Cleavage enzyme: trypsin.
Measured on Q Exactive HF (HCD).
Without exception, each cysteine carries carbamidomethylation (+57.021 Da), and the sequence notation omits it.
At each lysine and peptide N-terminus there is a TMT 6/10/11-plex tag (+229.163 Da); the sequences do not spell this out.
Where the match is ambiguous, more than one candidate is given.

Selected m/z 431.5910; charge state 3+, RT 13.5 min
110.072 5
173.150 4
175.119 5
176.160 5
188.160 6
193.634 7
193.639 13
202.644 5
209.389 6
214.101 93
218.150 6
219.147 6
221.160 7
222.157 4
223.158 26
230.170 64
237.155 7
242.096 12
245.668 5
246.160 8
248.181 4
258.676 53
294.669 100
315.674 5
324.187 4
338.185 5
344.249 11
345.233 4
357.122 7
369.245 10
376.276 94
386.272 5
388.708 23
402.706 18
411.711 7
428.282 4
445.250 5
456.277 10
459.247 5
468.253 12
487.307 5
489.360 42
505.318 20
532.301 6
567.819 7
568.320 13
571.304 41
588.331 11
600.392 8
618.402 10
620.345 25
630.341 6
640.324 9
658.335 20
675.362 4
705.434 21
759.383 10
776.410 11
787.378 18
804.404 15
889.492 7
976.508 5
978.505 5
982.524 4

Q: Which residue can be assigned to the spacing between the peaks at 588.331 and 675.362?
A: Gap 87.031: serine (S), residue mass 87.032.

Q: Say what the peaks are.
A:
- 376.28: y1 +K
- 489.36: y2 +L
- 618.40: y3 +E
- 705.43: y4 +S
- 386.27: b1 +R
- 193.64: b1++
- 237.16: b2++ +S
- 588.33: b3 +D
- 294.67: b3++
- 675.36: b4 +S
- 338.19: b4++
- 804.40: b5 +E
- 402.71: b5++
- 459.25: b6++ +L
- 600.39: y3-H2O
- 456.28: b2-NH3
- 571.30: b3-NH3
- 658.34: b4-NH3
- 787.38: b5-NH3
- 776.41: a5
- 230.17: intact tag

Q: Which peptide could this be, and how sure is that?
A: RSDSELK
Certainty: 99%

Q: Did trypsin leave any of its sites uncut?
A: 1 missed: after R1.